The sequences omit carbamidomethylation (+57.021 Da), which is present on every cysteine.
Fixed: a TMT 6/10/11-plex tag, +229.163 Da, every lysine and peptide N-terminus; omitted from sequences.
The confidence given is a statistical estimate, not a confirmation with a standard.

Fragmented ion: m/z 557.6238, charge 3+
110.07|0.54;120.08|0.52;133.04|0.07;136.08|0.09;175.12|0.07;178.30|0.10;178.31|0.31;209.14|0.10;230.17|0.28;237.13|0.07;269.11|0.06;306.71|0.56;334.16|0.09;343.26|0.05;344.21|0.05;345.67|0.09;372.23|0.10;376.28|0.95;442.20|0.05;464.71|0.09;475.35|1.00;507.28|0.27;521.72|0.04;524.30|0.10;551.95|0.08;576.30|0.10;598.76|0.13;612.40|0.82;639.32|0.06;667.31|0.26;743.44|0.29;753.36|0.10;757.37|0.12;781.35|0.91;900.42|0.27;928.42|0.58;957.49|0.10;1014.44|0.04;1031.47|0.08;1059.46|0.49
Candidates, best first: {"GGYCNFMHVK": "very strong"}
PTMs: only the fixed ones | Precursor mass error: +1.3 ppm | Bonds covered: 8 of 9 | Order taken from the database: G1-G2
Assignments:
mz,ion
110.07,imm. H
120.08,imm. F
133.04,imm. C(cam)
136.08,imm. Y
209.14,internal HV-CO
230.17,cleaved tag
237.13,internal HV
269.11,internal MH
306.71,y3^2+
344.21,b2
372.23,y4^2+
376.28,y1
475.35,y2
507.28,b3
551.95,precursor-NH3^3+
598.76,b8^2+
612.40,y3
639.32,a4
667.31,b4
743.44,y4
753.36,a5
781.35,b5
900.42,a6
928.42,b6
1031.47,a7
1059.46,b7

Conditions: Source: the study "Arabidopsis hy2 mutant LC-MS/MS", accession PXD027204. Organism(s): Arabidopsis thaliana. Protease: trypsin. Spectra were acquired by HCD fragmentation; the instrument was Orbitrap Fusion Lumos.